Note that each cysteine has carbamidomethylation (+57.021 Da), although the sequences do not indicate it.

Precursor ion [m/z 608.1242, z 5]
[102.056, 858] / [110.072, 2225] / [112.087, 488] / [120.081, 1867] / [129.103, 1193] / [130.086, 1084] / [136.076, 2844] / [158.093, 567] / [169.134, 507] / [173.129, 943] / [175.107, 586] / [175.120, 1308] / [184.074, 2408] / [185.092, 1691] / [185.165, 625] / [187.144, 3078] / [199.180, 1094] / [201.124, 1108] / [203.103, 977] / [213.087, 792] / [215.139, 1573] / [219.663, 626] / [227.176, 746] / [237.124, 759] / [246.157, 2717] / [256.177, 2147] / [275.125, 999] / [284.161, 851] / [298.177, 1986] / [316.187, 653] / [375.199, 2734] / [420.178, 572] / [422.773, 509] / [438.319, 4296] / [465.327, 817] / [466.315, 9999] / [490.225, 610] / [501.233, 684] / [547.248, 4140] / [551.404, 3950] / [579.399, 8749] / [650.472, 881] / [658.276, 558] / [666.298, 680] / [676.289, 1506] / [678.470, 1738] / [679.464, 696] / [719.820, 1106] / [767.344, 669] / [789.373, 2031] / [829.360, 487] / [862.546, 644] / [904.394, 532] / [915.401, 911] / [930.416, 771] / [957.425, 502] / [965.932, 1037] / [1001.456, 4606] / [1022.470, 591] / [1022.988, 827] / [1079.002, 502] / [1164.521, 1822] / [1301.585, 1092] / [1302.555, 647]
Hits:
#1 RVPIIVTTLLTYLDHHYPDLEGDEAR 99%
PTMs: none
Formula: C137H214N36O42
Monoisotopic mass: 3035.5716 Da
Mass error: +4.3 ppm
Share of listed intensity explained: 85%
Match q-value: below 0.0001
Annotated peaks: b4 (466.315) | b5 (579.399) | y9 (1001.456) | a4 (438.319) | y5 (547.248) | a5 (551.404) | TL-CO internal (187.144) | imm Y (136.076) | y3 (375.199) | y2 (246.157) | imm H (110.072) | b2 (256.177) | y7 (789.373) | TTL-H2O internal (298.177) | b2-NH3++ (120.081) | y10 (1164.521) | b6 (678.470) | PD-CO internal (185.092) | TL internal (215.139) | y6 (676.289) | y1 (175.120) | VT internal (201.124) | y12++ (719.820) | II-CO internal (199.180) | y11 (1301.585) | y16++ (965.932) | HH internal (275.125) | TT internal (203.103) | VT-CO internal (173.129) | y15++ (915.401) | a6 (650.472) | imm E (102.056) | PD internal (213.087) | II internal (227.176) | y9++ (501.233) | TTL internal (316.187) | b8-H2O (862.546) | y4 (490.225) | y17++ (1022.470) | TT-CO internal (175.107) | y1-NH3 (158.093) | y6-H2O (658.276) | y8 (904.394) | y16-NH3++ (957.425) | y18++ (1079.002) | imm R-NH3 (112.087)

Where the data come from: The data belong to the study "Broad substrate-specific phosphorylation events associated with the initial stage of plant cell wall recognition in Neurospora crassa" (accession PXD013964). Sample organism: Neurospora crassa. Sample conditions: strain: FGSC 2489; genotype: wild type; medium: Vogel's salts, pre-grown on 2% sucrose; treatment: D-galacturonic acid + L-rhamnose; dose: 1 mM each; time: 2 minute. Proteins were proteolysed with trypsin. Source instrument: Q Exactive.